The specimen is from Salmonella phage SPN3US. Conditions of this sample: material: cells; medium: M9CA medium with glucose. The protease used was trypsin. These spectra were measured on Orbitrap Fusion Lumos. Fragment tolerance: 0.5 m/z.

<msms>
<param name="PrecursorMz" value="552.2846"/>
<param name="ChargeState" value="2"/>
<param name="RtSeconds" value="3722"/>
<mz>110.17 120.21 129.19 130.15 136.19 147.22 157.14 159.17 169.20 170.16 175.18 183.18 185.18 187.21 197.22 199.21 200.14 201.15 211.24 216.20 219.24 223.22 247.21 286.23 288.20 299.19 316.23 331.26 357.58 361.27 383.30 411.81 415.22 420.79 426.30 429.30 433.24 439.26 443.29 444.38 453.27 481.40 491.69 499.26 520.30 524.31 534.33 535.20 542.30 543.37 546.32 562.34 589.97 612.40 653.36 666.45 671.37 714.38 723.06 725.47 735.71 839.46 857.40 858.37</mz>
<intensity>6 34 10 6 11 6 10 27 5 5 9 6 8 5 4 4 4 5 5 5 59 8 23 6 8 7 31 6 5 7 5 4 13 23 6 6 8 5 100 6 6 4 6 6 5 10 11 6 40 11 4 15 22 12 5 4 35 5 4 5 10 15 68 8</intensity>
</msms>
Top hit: FVWEVPGGGR, probability 99%
Molecular formula: C52H74N14O13
Precursor error: -1.2 ppm
Backbone bonds with an ion: 5 of 9
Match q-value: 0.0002
Neutral mass: 1102.555 Da
Explained peaks: 175.18: y1, 443.29: y5, 542.30: y6, 671.37: y7, 857.40: y8, 429.30: y8++, 247.21: b2, 433.24: b3, 562.34: b4, 157.14: y1-H2O, 426.30: y5-NH3, 524.31: y6-H2O, 653.36: y7-H2O, 839.46: y8-H2O, 415.22: b3-H2O, 219.24: a2, 534.33: a4, 159.17: imm. W, 444.38: y5 M+1, 858.37: y8 M+1